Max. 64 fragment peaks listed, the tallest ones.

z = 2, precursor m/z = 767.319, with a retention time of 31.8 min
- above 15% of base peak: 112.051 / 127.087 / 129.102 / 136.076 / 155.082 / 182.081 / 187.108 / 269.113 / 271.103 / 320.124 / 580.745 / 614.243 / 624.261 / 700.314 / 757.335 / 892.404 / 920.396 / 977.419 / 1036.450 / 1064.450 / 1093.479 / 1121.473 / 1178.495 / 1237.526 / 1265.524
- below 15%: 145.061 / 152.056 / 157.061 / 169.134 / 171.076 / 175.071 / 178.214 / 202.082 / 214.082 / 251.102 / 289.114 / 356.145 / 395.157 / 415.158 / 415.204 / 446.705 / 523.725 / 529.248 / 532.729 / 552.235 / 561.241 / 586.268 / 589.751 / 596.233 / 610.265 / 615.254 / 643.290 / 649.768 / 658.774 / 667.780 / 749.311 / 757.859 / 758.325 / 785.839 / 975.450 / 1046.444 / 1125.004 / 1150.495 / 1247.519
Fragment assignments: y1 at 182.081 | y2 at 269.113 | y3 at 356.145 | y7 at 614.243 | b5 at 415.204 | b7 at 529.248 | b8 at 586.268 | b9 at 643.290 | b10 at 700.314 | b11 at 757.335 | b12 at 920.396 | b13 at 977.419 | b14 at 1064.450 | b14++ at 532.729 | b15 at 1121.473 | b15++ at 561.241 | b16 at 1178.495 | b16++ at 589.751 | b17 at 1265.524 | y2-H2O at 251.102 | y4-H2O at 395.157 | y7-H2O at 596.233 | b14-H2O at 1046.444 | b14-H2O++ at 523.725 | b15-H2O++ at 552.235 | b16-H2O++ at 580.745 | b17-H2O at 1247.519 | b17-H2O++ at 624.261 | b18-H2O++ at 667.780 | a12 at 892.404 | a14 at 1036.450 | a15 at 1093.479 | a16 at 1150.495 | a17 at 1237.526 | GS internal at 145.061 | SS-H2O internal at 157.061 | SS internal at 175.071 | GGS internal at 202.082 | SGGS internal at 289.114 | Y immonium at 136.076
Call: GGGSRGGGGGGYGSGGSSY
Confidence: 99%
Modified residues: none; Chemical formula: C60H88N22O26; Intensity explained: 76%; Bonds covered: 13 of 18; From protein: Keratin, type II cytoskeletal 1 (KRT1, P04264); Species: Homo sapiens; Neutral mass: 1532.623 Da; Residues the ladder does not order: G1-R5

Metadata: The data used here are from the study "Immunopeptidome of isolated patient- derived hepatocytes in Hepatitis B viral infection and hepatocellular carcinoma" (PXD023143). The sample analysed here came from Homo sapiens. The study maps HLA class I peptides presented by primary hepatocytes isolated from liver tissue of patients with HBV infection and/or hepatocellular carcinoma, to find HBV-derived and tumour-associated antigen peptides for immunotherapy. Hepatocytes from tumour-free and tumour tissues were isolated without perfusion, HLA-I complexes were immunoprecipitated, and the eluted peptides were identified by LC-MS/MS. Experimental condition: extract: HLA-I bound peptides (immunoprecipitation). Enzyme: none (no digestion step). The measurements used Orbitrap Fusion Lumos as the mass spectrometer and HCD for fragmentation.